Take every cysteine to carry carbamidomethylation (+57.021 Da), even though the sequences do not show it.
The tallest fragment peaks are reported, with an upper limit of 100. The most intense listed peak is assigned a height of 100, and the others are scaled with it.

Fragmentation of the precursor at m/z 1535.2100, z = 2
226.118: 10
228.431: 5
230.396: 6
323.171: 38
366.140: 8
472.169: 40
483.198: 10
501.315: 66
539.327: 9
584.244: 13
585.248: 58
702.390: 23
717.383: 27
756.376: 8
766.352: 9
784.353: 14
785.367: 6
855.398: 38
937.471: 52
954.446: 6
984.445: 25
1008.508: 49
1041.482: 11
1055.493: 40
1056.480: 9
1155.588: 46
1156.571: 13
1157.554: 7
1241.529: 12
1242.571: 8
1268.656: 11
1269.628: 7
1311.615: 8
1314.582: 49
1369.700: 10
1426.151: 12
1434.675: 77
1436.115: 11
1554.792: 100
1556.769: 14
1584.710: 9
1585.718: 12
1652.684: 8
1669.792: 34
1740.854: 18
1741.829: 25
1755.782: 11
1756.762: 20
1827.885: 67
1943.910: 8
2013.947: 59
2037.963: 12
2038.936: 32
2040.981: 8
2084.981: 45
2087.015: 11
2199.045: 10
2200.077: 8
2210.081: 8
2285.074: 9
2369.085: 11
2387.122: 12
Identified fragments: 501.32 [y4], 717.38 [y6 +TD], 937.47 [y8 +GY], 1008.51 [y9 +A], 1155.59 [y10 +F], 1268.66 [y11 +L], 1369.70 [y12 +T], 1554.79 [y14 +GQ], 1669.79 [y15 +D], 1740.85 [y16 +A], 1827.89 [y17 +S], 2013.95 [y18 +W], 2084.98 [y19 +A], 2285.07 [y21 +SL], 1434.68 [y26^2+], 984.45 [b9], 1055.49 [b10 +A], 1426.15 [y26-17^2+], 226.12 [int PQ], 323.17 [int PPQ], 483.20 [int PPQC], 584.24 [int PPQCT], 585.25 [int PPQCT 13C]
Shortlist:
* AEPPQCTSLAWSADGQTLFAGYTDNLVR via the M+1 peak (prob. 90%)
Monoisotopic mass: 3067.4345 Da | Bonds covered: 15 of 27 | Taxon: Homo sapiens | Precursor neutral mass: 3068.405 Da (M+1 peak) | Order taken from the database: A1-E2, P3-T7, S8-L9, G15-Q16, G21-Y22, T23-D24, N25-R28

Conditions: Organism of origin: Homo sapiens. Sample conditions: strain: OVISE; material: cultured cells; genotype: ARID1A mutant with tet-inducible wild-type ARID1A; treatment: vehicle (DMSO); time: 96 h; medium: RPMI 1640 with 10% fetal calf serum. Proteolytic enzyme: trypsin. Fragmentation used: HCD.